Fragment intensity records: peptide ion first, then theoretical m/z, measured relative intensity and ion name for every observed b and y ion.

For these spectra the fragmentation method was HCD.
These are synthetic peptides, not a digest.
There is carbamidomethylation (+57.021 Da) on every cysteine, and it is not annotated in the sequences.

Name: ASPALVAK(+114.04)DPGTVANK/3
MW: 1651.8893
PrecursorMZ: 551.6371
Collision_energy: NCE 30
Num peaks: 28
131.081 20 y2(2+)
147.113 7 y1
159.076 19 b2
256.129 7 b3
261.156 10 y2
327.166 8 b4
332.193 16 y3
343.695 75 y7(2+)
401.209 4 y8(2+)
431.261 9 y4
440.250 7 b5
522.278 16 y9(2+)
532.309 9 y5
532.790 3 b10(2+)
539.319 4 b6
557.796 34 y10(2+)
589.330 16 y6
607.330 24 y11(2+)
663.872 18 y12(2+)
686.383 100 y7
699.391 12 y13(2+)
747.917 34 y14(2+)
791.433 3 y15(2+)
801.410 28 y8
967.521 2 b9
1043.548 7 y9
1114.585 10 y10
1213.654 3 y11

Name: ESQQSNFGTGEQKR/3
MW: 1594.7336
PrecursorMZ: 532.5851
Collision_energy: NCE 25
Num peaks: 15
175.119 1 y1
217.082 3 b2
309.172 2 y5(2+)
359.696 3 y6(2+)
388.206 16 y7(2+)
431.272 1 y3
461.741 15 y8(2+)
518.762 23 y9(2+)
562.278 100 y10(2+)
626.307 55 y11(2+)
690.337 14 y12(2+)
718.384 2 y6
733.853 6 y13(2+)
775.406 5 y7
922.474 1 y8

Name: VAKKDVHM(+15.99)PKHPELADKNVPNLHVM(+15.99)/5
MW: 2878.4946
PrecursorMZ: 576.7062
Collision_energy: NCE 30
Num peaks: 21
166.053 22 y1
171.113 6 b2
265.122 11 y2
363.684 39 y6(2+)
389.732 6 b7(2+)
402.181 11 y3
462.255 11 b12(3+)
463.250 11 b8(2+)
505.270 6 b13(3+)
531.608 33 y14(3+)
542.330 17 b5
575.824 6 b10(2+)
604.986 11 b16(3+)
629.308 11 y5
644.353 11 b11(2+)
647.684 17 b17(3+)
683.861 6 y12(2+)
685.698 11 b18(3+)
726.360 100 y6
796.909 6 y14(2+)
825.429 11 y7

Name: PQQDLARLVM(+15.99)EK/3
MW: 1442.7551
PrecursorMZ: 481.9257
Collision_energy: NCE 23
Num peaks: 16
147.113 6 y1
226.119 29 b2
354.177 5 b3
396.226 1 y6(2+)
423.191 1 y3
431.744 6 y7(2+)
461.759 2 b8(2+)
469.204 15 b4
488.286 45 y8(2+)
511.293 3 b9(2+)
545.800 12 y9(2+)
584.811 6 b10(2+)
609.829 100 y10(2+)
635.343 1 y5
649.332 14 b11(2+)
673.858 68 y11(2+)

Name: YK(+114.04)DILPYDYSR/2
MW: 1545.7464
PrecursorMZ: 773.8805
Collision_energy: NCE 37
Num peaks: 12
175.119 9 y1
262.151 3 y2
406.208 5 b2
425.214 37 y3
521.235 14 b3
540.241 5 y4
634.320 6 b4
703.305 5 y5
800.357 100 y6
913.441 39 y7
1026.526 29 y8
1141.552 62 y9

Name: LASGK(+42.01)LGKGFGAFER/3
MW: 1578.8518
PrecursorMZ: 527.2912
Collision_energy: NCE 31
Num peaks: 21
175.119 4 y1
185.128 16 b2
272.160 1 b3
304.162 1 y2
451.230 3 y3
456.240 2 y8(2+)
484.751 6 y9(2+)
499.287 2 b5
522.267 2 y4
541.293 12 y10(2+)
579.289 11 y5
626.346 8 y11(2+)
654.857 16 y12(2+)
698.373 100 y13(2+)
703.377 2 b14(2+)
726.357 3 y6
733.891 55 y14(2+)
783.378 24 y7
911.473 5 y8
968.495 22 y9
1081.579 11 y10

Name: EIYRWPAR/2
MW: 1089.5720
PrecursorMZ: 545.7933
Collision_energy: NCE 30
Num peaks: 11
175.119 100 y1
243.134 18 b2
246.156 2 y2
343.209 44 y3
424.730 12 y6(2+)
481.272 75 y7(2+)
529.288 57 y4
562.298 27 b4
748.378 15 b5
848.453 3 y6
916.468 62 b7

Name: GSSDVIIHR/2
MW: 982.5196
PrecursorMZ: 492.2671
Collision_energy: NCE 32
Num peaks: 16
145.061 14 b2
175.119 75 y1
269.677 4 y4(2+)
312.178 30 y2
319.211 7 y5(2+)
347.120 21 b4
376.724 4 y6(2+)
420.240 14 y7(2+)
425.262 67 y3
446.188 10 b5
463.756 7 y8(2+)
538.346 100 y4
637.414 42 y5
672.356 3 b7
752.441 41 y6
839.473 31 y7

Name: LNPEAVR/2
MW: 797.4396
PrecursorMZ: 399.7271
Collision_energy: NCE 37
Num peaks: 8
175.119 60 y1
228.134 13 b2
274.187 10 y2
286.164 23 y5(2+)
345.224 60 y3
474.267 64 y4
571.320 100 y5
685.363 5 y6

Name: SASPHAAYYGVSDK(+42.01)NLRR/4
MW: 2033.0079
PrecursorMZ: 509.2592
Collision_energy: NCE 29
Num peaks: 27
159.076 27 b2
175.119 6 y1
246.108 2 b3
311.651 2 b7(2+)
364.730 17 y5(2+)
393.182 4 b8(2+)
417.226 2 y10(3+)
422.243 4 y6(2+)
465.759 38 y7(2+)
480.220 2 b5
515.294 16 y8(2+)
543.804 100 y9(2+)
551.257 2 b6
564.625 93 y14(3+)
596.976 23 y15(3+)
620.639 5 b17(3+)
622.294 8 b7
625.336 41 y10(2+)
625.987 19 y16(3+)
649.666 8 y17(3+)
706.868 25 y11(2+)
742.386 34 y12(2+)
777.905 49 y13(2+)
785.358 13 b8
846.434 15 y14(2+)
894.961 1 y15(2+)
1005.442 3 b10